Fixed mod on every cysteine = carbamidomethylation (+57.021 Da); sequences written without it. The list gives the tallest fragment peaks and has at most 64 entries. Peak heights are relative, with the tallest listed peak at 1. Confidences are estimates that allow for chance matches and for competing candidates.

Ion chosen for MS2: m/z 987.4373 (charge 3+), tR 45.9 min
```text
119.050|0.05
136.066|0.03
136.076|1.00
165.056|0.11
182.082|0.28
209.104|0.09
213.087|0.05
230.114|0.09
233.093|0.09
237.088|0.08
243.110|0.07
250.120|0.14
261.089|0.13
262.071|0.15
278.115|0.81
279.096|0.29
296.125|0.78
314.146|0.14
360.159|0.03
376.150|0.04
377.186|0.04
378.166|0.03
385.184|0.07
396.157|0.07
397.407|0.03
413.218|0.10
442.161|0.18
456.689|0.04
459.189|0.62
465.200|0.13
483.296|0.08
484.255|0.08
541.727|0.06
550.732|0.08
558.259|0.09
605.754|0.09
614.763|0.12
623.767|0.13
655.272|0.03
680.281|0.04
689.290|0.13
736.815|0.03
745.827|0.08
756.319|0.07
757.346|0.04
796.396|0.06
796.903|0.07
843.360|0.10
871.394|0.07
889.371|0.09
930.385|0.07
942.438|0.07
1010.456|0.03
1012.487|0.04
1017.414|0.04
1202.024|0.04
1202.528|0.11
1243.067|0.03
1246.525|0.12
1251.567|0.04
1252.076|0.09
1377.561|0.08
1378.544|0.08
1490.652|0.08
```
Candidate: AHTEDTTSSSTQMIDGDLQANQAVYNY, 99%
Modifications: none
Molecular formula: C122H186N34O50S
Calculated mass: 2959.2778 Da
Share of listed intensity explained: 77%
Stretches of unproven order: A1-H2, T3-T6, T11-Q12, D15-D17, L18-Q19, N21-A23
Explained peaks:
imm. Y: 136.076
y2-H2O: 278.115
y2: 296.125
y3: 459.189
y2-NH3: 279.096
y1: 182.082
y3-NH3: 442.161
internal QAN: 314.146
b12(2+): 623.767
b13(2+): 689.290
b12-H2O(2+): 614.763
b12: 1246.525
b8: 843.360
internal NQAV: 413.218
b24(2+)+i: 1252.076
internal TQ: 230.114
b2: 209.104
y4: 558.259
b17(2+): 889.371
b14(2+): 745.827
b14: 1490.652
b11-H2O(2+): 550.732
b13: 1377.561
y7: 871.394
b9: 930.385
internal NQ: 243.110
b7: 756.319
internal ANQA: 385.184
y8: 942.438
b13-H2O(2+): 680.281
b10: 1017.414
b24(2+): 1251.567
b9-H2O(2+): 456.689
internal VYN: 377.186
b23(2+): 1202.024
b6: 655.272
internal MID: 360.159
b14-H2O(2+): 736.815

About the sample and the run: The sample under study is from Homo sapiens. Fragmentation mode: HCD.